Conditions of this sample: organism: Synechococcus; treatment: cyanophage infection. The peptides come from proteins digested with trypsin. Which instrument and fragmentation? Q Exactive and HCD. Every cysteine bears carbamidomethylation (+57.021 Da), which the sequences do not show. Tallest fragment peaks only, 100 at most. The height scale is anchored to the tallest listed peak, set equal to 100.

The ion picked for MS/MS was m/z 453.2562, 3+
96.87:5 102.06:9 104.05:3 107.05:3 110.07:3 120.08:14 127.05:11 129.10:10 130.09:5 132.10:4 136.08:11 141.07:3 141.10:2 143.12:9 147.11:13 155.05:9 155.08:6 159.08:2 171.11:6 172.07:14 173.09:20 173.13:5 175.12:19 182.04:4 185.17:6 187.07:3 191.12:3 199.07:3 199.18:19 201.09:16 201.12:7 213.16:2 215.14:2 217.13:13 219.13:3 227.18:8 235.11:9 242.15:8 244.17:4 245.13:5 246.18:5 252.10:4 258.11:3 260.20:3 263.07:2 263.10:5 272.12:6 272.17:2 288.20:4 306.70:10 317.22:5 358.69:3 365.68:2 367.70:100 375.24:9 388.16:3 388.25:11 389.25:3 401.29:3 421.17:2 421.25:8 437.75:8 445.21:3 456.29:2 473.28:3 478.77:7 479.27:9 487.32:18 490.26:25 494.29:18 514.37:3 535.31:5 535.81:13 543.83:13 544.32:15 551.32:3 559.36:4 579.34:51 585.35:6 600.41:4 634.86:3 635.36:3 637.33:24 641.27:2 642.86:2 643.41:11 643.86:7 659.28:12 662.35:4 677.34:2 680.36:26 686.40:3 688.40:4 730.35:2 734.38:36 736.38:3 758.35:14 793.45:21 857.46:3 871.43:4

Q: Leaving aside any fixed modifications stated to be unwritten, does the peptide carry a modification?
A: Negative.

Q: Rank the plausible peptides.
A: AEAVIFDRPAIR 0.90

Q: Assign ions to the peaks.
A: y1 +R (175.12) | y2 +I (288.20) | y4 +PA (456.29) | y5^2 +R (306.70) | y7^2 +FD (437.75) | y8^2 +I (494.29) | y9^2 +V (543.83) | y10^2 +A (579.34) | y11^2 +E (643.86) | b2 +AE (201.09) | b3 +A (272.12) | y7-17 (857.46) | y9-17^2 (535.31) | y11-18^2 (634.86) | a2 (173.09) | immonium E (102.06) | immonium F (120.08) | y9^2 M+1 (544.32) | y11-18^2 M+1 (635.36)